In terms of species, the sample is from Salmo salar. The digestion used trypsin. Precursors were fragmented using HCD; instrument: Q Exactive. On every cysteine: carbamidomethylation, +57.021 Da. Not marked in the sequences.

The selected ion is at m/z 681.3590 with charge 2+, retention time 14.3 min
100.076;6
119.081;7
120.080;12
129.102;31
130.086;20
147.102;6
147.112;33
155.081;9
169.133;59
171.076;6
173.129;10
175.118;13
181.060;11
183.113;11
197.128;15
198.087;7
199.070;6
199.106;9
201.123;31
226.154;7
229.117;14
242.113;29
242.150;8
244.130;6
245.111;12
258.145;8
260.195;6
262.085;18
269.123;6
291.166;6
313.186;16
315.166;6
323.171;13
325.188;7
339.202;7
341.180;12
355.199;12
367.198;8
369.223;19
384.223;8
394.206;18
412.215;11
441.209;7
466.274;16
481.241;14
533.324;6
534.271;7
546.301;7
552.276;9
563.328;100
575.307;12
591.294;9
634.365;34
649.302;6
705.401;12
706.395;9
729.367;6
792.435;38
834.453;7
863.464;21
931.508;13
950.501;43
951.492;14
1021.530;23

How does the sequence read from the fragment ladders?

With a charge of 2+, the precursor at m/z 681.3590 amounts to 1360.703 Da as a neutral molecule.

Starting from water plus a proton (19.018), the y series reads from the C-terminus:
y1 175.118: +156.100 = R
y3 369.223: +194.105 = tentatively P + P
y4 466.274: +97.051 = P
y5 563.328: +97.054 = P
y6 634.365: +71.037 = A
y7 705.401: +71.036 = A
y8 792.435: +87.034 = S
y9 863.464: +71.029 = A
y10 950.501: +87.037 = S
y11 1021.530: +71.029 = A
Step from the last y ion to MH+: 340.18 = a stretch that the mass alone does not identify

Series: b; read from: N-terminus; start: a proton (1.007):
b(n) 242.113: +241.106 = a stretch that the mass alone does not identify
b(n) 341.180: +99.067 = V
b(n) 412.215: +71.035 = A

Sequence with mass gaps: [241.106]VASASAAPP[194.105]R.

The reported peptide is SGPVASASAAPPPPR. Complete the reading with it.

SGP weighs 241.106, for the gap of 241.106.
PP weighs 194.106, for the gap of 194.105.
Total: 1360.710 Da calculated, 1360.703 Da from the precursor.

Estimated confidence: 0.99
Peak annotations:
- 155.081: GP internal
- 169.133: PV-CO internal
- 175.118: y1
- 197.128: PV internal
- 242.113: b3
- 258.145: VAS internal
- 313.186: a4
- 323.171: b4-H2O
- 325.188: GPVA internal
- 341.180: b4
- 355.199: PVAS internal
- 369.223: y3
- 384.223: a5
- 394.206: b5-H2O
- 412.215: b5
- 466.274: y4
- 481.241: b6-H2O
- 546.301: y5-NH3
- 552.276: b7-H2O
- 563.328: y5
- 634.365: y6
- 705.401: y7
- 792.435: y8
- 863.464: y9
- 950.501: y10
- 1021.530: y11